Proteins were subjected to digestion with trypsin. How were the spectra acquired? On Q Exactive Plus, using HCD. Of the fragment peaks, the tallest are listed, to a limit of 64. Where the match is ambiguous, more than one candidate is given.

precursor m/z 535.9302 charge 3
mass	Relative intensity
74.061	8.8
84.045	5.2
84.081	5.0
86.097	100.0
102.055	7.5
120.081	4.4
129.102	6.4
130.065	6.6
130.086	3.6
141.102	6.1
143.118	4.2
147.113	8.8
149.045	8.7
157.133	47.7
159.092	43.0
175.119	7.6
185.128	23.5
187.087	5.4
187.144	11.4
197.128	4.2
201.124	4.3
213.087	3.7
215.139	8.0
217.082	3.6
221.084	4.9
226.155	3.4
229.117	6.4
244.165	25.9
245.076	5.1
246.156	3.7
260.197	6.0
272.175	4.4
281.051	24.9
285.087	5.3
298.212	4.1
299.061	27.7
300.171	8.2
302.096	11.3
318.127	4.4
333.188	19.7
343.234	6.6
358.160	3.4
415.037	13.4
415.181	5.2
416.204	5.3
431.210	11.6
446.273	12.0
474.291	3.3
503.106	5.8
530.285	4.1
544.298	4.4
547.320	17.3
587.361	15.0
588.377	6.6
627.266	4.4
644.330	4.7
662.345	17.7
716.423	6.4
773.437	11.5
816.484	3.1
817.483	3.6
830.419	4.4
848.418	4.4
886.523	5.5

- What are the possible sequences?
  ETIDEGLWDTLSAR [near certain, 99%]

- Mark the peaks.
  Imm-T = 74.061, Imm-E-H2O = 84.045, Imm-L/I = 86.097, a(1) = 102.055, Imm-W = 159.092, y(1) = 175.119, b(2)-H2O = 213.087, y(2) = 246.156, int. DEG = 302.096, y(3) = 333.188, int. IDE = 358.160, int. IDEG = 415.181, y(7)-NH3++ = 416.204, y(4) = 446.273, y(5) = 547.320, b(6)-H2O = 627.266, y(6)-H2O = 644.330, y(6) = 662.345, y(7)-H2O = 830.419, y(7) = 848.418

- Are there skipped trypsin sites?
  There are none.

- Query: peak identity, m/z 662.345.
  The peak at m/z 662.345 is y(6): the last 6 residues (DTLSAR), charge 1+.